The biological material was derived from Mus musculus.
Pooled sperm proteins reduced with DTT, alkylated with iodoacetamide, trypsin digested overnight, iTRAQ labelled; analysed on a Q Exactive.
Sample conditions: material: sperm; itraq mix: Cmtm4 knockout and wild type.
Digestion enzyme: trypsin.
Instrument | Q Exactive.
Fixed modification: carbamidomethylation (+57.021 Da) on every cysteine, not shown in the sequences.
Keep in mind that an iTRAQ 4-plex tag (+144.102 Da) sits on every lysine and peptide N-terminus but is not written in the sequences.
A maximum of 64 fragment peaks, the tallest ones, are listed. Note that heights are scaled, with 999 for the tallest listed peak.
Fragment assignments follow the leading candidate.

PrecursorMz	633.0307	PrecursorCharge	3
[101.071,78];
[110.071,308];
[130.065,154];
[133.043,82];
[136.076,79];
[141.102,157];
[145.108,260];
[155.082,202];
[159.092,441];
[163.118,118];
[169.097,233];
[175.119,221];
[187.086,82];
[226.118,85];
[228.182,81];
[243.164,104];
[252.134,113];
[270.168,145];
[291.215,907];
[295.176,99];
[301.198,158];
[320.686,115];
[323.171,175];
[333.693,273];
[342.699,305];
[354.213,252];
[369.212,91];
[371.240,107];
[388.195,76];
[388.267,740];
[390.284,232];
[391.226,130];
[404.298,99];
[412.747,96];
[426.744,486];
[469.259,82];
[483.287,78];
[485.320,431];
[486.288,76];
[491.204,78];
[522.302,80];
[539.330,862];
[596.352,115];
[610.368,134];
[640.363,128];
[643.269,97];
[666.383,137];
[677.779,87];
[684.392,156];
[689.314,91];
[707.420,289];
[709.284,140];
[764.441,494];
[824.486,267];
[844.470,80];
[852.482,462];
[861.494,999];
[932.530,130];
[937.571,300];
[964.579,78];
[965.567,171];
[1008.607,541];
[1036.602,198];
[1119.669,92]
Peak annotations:
y1: 175.12
y3: 371.24
y5: 539.33
y5(2+): 270.17
y6: 610.37
y7: 707.42
y7(2+): 354.21
y8: 764.44
y9: 861.49
y10: 932.53
b3: 486.29
b5: 684.39
b5(2+): 342.70
b6(2+): 391.23
b7: 852.48
b7(2+): 426.74
b8: 965.57
b8(2+): 483.29
b9: 1036.60
y5-17: 522.30
y9-17: 844.47
b3-17: 469.26
b5-18: 666.38
b5-18(2+): 333.69
a7: 824.49
a8: 937.57
a9: 1008.61
int(PA-28): 141.10
int(PG): 155.08
int(PA): 169.10
int(QP): 226.12
int(PGP): 252.13
int(APGP): 323.17
imm Q: 101.07
whole tag: 145.11
Proposed peptides: {"RGQPTPALAPGPAPAPVR": "high"}
Modified residues: only the fixed ones | Calculated monoisotopic mass: 1896.0815 Da | Share of listed intensity explained: 62% | Bonds covered: 12 of 17 | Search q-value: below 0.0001 | Species: Mus musculus | Measured neutral mass: 1896.070 Da | Stretches of unproven order: R1-Q3, P4-T5, P14-A15, P16-V17